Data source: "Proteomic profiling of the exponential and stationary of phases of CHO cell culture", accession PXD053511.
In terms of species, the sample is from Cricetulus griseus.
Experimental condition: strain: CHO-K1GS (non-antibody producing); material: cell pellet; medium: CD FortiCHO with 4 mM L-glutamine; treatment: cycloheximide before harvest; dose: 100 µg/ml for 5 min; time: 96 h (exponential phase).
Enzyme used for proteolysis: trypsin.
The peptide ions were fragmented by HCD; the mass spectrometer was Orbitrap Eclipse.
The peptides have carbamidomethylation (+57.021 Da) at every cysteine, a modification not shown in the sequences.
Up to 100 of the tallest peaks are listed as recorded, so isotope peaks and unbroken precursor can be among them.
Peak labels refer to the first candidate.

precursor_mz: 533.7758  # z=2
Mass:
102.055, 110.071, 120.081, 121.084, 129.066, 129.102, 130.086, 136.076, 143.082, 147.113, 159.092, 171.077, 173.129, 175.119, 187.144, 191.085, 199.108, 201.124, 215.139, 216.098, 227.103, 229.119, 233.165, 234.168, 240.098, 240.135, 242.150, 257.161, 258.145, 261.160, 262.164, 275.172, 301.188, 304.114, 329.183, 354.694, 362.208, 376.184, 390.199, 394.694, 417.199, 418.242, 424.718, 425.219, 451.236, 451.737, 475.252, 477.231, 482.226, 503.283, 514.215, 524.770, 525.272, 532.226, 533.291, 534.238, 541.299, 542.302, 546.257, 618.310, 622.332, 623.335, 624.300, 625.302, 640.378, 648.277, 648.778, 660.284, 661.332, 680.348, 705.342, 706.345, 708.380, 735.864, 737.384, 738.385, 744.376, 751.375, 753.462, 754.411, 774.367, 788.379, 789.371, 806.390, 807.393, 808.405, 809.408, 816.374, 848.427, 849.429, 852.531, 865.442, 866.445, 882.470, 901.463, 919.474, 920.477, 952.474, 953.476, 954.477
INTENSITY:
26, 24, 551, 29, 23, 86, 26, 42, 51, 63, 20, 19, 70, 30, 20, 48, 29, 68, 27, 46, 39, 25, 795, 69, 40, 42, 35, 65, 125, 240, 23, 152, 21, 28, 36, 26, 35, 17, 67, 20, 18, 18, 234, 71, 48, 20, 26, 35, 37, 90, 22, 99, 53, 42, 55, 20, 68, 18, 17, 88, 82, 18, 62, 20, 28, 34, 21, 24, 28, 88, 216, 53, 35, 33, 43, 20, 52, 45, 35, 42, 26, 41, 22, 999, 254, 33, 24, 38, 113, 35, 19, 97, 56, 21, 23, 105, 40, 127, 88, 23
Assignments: 806.390 [y7+]; 233.165 [a2+]; 120.081 [Imm-F]; 807.393 [y7+ isotope]; 261.160 [b2+]; 705.342 [y6+]; 275.172 [y2+]; 258.145 [y2-NH3+]; 919.474 [y8+]; 524.770 [precursor-H2O++]; 503.283 [y4+]; 618.310 [y5+]; 129.102 [y1-H2O+]; 234.168 [a2+ isotope]; 201.124 [int(DL-CO)]; 390.199 [y3+]; 257.161 [y2-H2O+]; 147.113 [y1+]; 706.345 [y6+ isotope]; 525.272 [precursor-H2O++ isotope]; 451.236 [y8-H2O++]; 788.379 [y7-H2O+]; 920.477 [y8+ isotope]; 362.208 [b3+]; 121.084 [Imm-F isotope]; 304.114 [int(TSD)]; 215.139 [int(LT)]; 130.086 [y1-NH3+]; 774.367 [b7-H2O+]; 229.119 [int(DL)]; 901.463 [y8-H2O+]; 262.164 [b2+ isotope]; 789.371 [y7-NH3+]; 451.737 [y8-H2O++ isotope]; 394.694 [y7-H2O++]; 187.144 [int(LT-CO)]; 417.199 [int(LTSD)]; 546.257 [b5-H2O+]
Sequence: FLTSDLDQK (confidence 0.99)
Monoisotopic mass: 1065.5342 Da
Precursor error: +2.6 ppm
Intensity explained: 64%
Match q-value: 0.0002
Measured neutral mass: 1065.537 Da
Order not fixed by the main ion series: none